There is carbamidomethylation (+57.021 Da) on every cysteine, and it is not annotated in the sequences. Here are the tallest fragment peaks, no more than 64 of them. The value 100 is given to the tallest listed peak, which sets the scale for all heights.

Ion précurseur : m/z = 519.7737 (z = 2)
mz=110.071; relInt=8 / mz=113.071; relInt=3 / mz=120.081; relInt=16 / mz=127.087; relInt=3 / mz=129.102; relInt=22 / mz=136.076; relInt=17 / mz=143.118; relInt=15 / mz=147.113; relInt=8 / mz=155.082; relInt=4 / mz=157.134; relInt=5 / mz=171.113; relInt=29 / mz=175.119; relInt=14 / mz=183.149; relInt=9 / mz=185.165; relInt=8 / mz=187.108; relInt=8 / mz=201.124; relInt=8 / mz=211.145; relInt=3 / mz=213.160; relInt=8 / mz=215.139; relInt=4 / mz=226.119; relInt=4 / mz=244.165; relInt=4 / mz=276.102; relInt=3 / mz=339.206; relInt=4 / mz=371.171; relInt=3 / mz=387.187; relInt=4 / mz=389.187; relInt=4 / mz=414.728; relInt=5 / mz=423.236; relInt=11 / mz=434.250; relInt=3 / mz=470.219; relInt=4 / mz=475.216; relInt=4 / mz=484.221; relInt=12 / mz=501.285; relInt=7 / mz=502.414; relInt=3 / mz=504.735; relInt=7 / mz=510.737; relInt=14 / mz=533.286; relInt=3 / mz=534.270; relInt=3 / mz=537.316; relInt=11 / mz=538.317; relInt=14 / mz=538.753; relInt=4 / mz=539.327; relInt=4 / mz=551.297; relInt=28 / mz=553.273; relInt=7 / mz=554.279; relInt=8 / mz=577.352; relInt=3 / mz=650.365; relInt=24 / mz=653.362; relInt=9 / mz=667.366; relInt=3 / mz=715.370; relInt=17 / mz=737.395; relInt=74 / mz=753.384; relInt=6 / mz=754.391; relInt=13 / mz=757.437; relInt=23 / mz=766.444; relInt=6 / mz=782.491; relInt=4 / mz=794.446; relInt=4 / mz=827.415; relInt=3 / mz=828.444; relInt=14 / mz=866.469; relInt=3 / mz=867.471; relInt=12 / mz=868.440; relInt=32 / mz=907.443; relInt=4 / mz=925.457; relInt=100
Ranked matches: {"IGMSVQTFR": "high, 99%"}
Theoretical neutral mass: 1037.5328 Da; From protein: Mitochondrial 10-formyltetrahydrofolate dehydrogenase (Aldh1l2, Q8K009); Location: 544-552; Species: Mus musculus
Explained peaks: 120.08 = imm(F); 143.12 = a(2); 171.11 = b(2); 175.12 = y(1); 187.11 = int. SV; 276.10 = int. GMS; 371.17 = b(4)-H2O; 389.19 = b(4); 423.24 = y(3); 533.29 = y(4)-H2O; 534.27 = y(4)-NH3; 551.30 = y(4); 650.37 = y(5); 737.40 = y(6); 868.44 = y(7); 907.44 = y(8)-H2O; 925.46 = y(8)

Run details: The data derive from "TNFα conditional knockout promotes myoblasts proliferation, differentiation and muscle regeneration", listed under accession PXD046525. The sample is from Mus musculus. The study asks how loss of TNFα in muscle affects myoblast differentiation and which proteins in the TNFα pathway change. Primary myoblasts from floxed control and TNFα conditional knockout mice were differentiated for 2 days, and their nuclear and cytoplasmic proteins were profiled separately. Sample conditions: material: primary myoblasts; genotype: floxed control (Tnf flox); time: 2 days differentiation; extract: cytoplasmic protein fraction. The digest was prepared with trypsin. Instrument and fragmentation method: Orbitrap Exploris 480, HCD.